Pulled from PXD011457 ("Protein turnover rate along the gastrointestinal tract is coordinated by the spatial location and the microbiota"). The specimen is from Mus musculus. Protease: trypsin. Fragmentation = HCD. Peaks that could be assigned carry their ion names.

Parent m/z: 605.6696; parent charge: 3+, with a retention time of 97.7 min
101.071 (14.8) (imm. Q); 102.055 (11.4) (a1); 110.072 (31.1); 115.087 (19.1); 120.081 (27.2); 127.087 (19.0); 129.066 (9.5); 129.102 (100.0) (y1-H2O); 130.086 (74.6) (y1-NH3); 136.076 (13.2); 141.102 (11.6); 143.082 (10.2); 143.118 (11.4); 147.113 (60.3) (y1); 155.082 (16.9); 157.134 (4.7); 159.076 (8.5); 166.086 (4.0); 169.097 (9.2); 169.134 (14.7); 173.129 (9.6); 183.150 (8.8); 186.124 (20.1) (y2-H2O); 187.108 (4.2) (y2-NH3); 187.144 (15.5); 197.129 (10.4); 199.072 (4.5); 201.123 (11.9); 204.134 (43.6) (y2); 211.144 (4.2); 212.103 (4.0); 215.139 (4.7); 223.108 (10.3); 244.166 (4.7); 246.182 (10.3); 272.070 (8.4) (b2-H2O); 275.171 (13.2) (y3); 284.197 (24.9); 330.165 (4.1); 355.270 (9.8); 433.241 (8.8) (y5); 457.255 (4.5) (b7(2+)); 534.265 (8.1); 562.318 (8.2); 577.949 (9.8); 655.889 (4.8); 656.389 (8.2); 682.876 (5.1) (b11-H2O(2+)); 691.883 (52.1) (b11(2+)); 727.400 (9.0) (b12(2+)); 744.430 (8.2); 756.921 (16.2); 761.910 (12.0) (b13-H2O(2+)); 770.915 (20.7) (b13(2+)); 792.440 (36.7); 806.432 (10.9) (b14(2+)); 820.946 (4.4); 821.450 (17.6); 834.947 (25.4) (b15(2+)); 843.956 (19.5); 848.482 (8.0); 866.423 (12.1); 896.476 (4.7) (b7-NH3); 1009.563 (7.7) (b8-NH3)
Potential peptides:
#1 EC(cam)VRVLRILQDASAGK - 90%
Modifications: carbamidomethylation on C2; Calculated monoisotopic mass: 1813.9833 Da; Matched intensity: 50%; Backbone bonds with an ion: 6 of 15; Source protein: Platelet-activating factor acetylhydrolase 2, cytoplasmic (Pafah2, Q8VDG7); Location: 189-204; Taxon: Mus musculus; Measured neutral mass: 1813.987 Da; Order taken from the database: E1-R7, I8-D11